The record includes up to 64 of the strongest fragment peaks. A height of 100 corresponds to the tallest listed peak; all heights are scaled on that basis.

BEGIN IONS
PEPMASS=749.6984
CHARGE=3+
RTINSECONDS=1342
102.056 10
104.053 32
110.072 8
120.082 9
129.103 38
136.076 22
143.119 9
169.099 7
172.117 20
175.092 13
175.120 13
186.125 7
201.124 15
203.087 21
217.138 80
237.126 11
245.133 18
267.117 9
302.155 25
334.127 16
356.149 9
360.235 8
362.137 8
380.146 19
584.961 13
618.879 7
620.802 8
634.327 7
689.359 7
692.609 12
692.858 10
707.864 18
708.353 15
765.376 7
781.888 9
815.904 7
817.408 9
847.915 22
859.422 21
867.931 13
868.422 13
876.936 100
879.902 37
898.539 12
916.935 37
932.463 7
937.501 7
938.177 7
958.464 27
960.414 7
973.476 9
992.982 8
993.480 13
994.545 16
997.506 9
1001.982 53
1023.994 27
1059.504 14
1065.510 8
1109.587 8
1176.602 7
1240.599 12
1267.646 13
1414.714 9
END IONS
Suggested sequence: MIGIDSTDFGTDSGTNFKGKR, 0.99
Modified residues: none | Elemental formula: C95H151N27O34S | Monoisotopic mass: 2246.0637 Da | Error: +4.3 ppm | Intensity explained: 38% | Bonds covered: 12 of 20 | Residues the ladder does not order: M1-I2, G10-T11, S13-K18, G19-K20
Identified fragments:
* 104.05 = M immonium
* 120.08 = F immonium
* 175.12 = y1
* 217.14 = a2
* 245.13 = b2
* 302.16 = b3
* 360.24 = y3
* 634.33 = y12²⁺
* 707.86 = y13²⁺
* 765.38 = y14²⁺
* 815.90 = y15²⁺
* 859.42 = y16²⁺
* 916.94 = y17²⁺
* 973.48 = y18²⁺
* 992.98 = y19-H2O²⁺
* 993.48 = y19-NH3²⁺
* 994.55 = y9
* 1001.98 = y19²⁺
* 1109.59 = y10
* 1267.65 = y12
* 1414.71 = y13

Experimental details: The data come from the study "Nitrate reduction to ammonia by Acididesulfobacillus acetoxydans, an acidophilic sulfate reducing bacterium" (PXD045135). Sample source (organism): Acididesulfobacillus acetoxydans. Conditions of this sample: strain: DSM 29876; material: cells; medium: anoxic basal medium with glycerol and yeast extract; time: mid-exponential phase; treatment: nitrate as electron acceptor (20 mM nitrate). Proteolytic enzyme: trypsin. For these measurements the instrument was Orbitrap Exploris 480 and fragmentation was done by HCD.